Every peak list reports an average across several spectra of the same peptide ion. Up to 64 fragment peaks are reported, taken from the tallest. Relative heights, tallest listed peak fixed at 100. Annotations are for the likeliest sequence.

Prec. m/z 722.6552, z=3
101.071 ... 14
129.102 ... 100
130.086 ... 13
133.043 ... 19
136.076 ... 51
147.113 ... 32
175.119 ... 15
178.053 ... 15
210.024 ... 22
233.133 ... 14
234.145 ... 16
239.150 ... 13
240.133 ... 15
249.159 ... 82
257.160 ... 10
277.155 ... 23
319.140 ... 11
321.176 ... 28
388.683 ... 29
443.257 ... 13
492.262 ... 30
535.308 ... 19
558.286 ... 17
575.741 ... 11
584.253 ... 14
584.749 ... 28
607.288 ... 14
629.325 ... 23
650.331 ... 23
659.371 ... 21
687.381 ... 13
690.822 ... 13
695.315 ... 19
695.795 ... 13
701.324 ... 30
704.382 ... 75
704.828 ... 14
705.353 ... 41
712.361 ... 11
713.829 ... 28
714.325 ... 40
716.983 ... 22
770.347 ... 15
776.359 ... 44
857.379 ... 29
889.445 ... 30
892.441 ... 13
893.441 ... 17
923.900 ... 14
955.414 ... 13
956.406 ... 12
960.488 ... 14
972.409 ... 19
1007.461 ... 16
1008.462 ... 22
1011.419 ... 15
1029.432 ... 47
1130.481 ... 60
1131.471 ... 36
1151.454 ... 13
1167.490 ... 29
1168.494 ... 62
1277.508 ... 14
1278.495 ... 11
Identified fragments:
* 147.113 = y1 +K
* 492.262 = y4 +C(+57.02)GK
* 607.288 = y5 +D
* 770.347 = y6 +Y
* 857.379 = y7 +S
* 972.409 = y8 +D
* 1029.432 = y9 +G
* 1130.481 = y10 +T
* 1277.508 = y11 +M(+15.99)
* 695.795 = y12^2+ +L
* 955.414 = y17^2+
* 257.160 = b2 +KQ
* 443.257 = b4 +SV
* 558.286 = b5 +D
* 629.325 = b6 +A
* 776.359 = b7 +M(+15.99)
* 388.683 = b7^2+
* 889.445 = b8 +L
* 129.102 = y1-H2O
* 130.086 = y1-NH3
* 1011.419 = y9-H2O
* 239.150 = b2-H2O
* 240.133 = b2-NH3
* 712.361 = b7-CH4SO
* 701.324 = parent-CH4SO^3+
* 716.983 = parent-NH3^3+
* 101.071 = imm Q
* 133.043 = imm C(cam)
* 136.076 = imm Y
* 1131.471 = y10 isotope
* 1278.495 = y11 isotope
Leading candidate: KQSVDAM(+15.99)LM(+15.99)TGDSYDC(+57.02)GKK, probability 99%
Modifications: oxidation on M7, oxidation on M9 and carbamidomethylation on C16; Formula: C87H144N24O34S3; Calculated monoisotopic mass: 2164.9439 Da; Matched intensity: 50%; Backbone bonds with an ion: 14 of 18; Protein: UTP--glucose-1-phosphate uridylyltransferase (galF, P0AAB6); Species: Escherichia coli

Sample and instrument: Organism(s): Escherichia coli. How were the ions fragmented? By HCD.